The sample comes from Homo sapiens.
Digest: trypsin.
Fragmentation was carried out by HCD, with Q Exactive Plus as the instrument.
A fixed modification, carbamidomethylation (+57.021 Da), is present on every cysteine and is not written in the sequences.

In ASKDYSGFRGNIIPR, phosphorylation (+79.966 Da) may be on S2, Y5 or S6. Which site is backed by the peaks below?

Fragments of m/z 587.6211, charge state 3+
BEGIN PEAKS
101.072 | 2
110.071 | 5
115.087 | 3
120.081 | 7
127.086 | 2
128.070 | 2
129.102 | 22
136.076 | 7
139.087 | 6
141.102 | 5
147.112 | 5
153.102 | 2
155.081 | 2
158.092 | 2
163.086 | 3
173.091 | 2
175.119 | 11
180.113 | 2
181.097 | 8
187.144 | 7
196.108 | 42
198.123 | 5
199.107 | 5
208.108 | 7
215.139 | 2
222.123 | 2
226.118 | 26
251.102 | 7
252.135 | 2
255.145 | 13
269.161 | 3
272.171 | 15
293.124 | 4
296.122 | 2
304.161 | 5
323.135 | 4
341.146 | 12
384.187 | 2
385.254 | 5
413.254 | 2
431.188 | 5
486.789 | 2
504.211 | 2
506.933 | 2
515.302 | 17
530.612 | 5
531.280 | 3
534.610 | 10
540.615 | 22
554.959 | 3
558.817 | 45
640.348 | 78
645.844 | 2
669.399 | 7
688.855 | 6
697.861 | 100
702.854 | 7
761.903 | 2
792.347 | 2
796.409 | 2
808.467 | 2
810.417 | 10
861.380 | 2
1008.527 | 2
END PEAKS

Supporting ion data: y11^2+ at 640.348, y12^2+ at 697.861 and y13^2+ at 761.903. Fit: S2, not Y5. S2 fits y10^2+ at 558.817, y11^2+ at 640.348 and y12^2+ at 697.861; the alternative, S6, fails to. The modification lies on S2, hence AS(ph)KDYSGFRGNIIPR.

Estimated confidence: secure
Peaks accounted for:
  175.119 y1
  272.171 y2
  385.254 y3
  669.399 y6
  413.254 y7^2+
  486.789 y8^2+
  515.302 y9^2+
  558.817 y10^2+
  640.348 y11^2+
  697.861 y12^2+
  761.903 y13^2+
  158.092 y1-17
  255.145 y2-17
  808.467 y7-17
  688.855 y12-18^2+
  796.409 y14-98^2+
  269.161 b3-98
  384.187 b4-98
  554.959 precursor-98^3+
  251.102 int YS
  120.081 Imm-F
  136.076 Imm-Y